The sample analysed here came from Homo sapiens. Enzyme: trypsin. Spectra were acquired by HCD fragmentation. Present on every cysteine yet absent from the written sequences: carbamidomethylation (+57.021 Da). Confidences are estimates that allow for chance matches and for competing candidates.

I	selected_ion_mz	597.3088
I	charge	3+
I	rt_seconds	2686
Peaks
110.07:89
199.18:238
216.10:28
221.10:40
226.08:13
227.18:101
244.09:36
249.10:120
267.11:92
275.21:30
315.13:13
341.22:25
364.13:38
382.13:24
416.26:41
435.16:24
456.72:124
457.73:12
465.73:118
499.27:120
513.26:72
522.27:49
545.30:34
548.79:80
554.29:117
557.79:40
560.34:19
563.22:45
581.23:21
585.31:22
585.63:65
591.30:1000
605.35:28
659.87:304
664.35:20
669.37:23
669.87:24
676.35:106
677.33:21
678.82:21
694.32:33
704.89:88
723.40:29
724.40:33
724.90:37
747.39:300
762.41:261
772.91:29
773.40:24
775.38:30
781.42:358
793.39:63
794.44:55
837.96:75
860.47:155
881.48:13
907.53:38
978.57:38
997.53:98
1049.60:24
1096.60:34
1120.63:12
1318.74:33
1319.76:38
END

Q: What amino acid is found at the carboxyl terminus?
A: Residue: arginine (R).

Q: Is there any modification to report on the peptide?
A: Nope.

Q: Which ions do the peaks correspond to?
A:
imm(H): 110.07
b2-H2O: 249.10
b2: 267.11
DAQ internal: 315.13
QIV internal: 341.22
b3-H2O: 364.13
b3: 382.13
y4: 416.26
b4-H2O: 435.16
b8-H2O^2: 456.72
b8^2: 465.73
y9^2: 499.27
b9-H2O^2: 513.26
b9^2: 522.27
y5: 545.30
y15^3: 554.29
b10^2: 557.79
b5-H2O: 563.22
b5: 581.23
p-H2O^3: 591.30
y11^2: 605.35
y12^2: 669.37
y12^2 isotope: 669.87
y6: 676.35
b12-H2O^2: 678.82
b6: 694.32
y13^2: 704.89
y7: 747.39
y14^2: 762.41
b7-H2O: 775.38
b7: 793.39
y8: 860.47
y9: 997.53
y10: 1096.60

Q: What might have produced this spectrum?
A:
1. EHDAQIVHIAMEAGLR (0.99)